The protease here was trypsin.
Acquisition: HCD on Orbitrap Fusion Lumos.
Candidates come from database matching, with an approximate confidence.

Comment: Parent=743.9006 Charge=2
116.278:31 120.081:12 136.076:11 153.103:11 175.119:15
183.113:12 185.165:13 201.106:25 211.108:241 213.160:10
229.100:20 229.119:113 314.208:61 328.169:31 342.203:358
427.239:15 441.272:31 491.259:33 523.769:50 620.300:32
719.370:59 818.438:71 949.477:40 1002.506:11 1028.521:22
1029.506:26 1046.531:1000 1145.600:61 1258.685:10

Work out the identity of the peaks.
175.119,y1 +R
491.259,y4 +QTS
620.300,y5 +E
719.370,y6 +V
818.438,y7 +V
949.477,y8 +M
1046.531,y9 +P
523.769,y9++
1145.600,y10 +V
1258.685,y11 +L
229.119,b2 +[Acetyl]-SV
342.203,b3 +L
441.272,b4 +V
1028.521,y9-H2O
1029.506,y9-NH3
211.108,b2-H2O
314.208,a3
185.165,int. VL-CO
201.106,int. PM-CO
213.160,int. VL
229.100,int. PM
328.169,int. VPM
427.239,int. VPMV

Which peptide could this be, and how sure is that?
* [Acetyl]-SVLVPMVVEQTSR (0.99)

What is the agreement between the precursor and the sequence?
The expected m/z is 743.9003, making the error +0.4 ppm.

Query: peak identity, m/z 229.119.
For m/z 229.119, the assignment is b2: the first 2 residues (SV), charge 1+.

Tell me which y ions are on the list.
y1, y4, y5, y6, y7, y8, y9, y10 and y11.

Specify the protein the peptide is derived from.
ATP-dependent Clp protease proteolytic subunit (clpP, Q2RL31), residues 2 to 14; the same sequence is also encoded elsewhere (other genes: 1).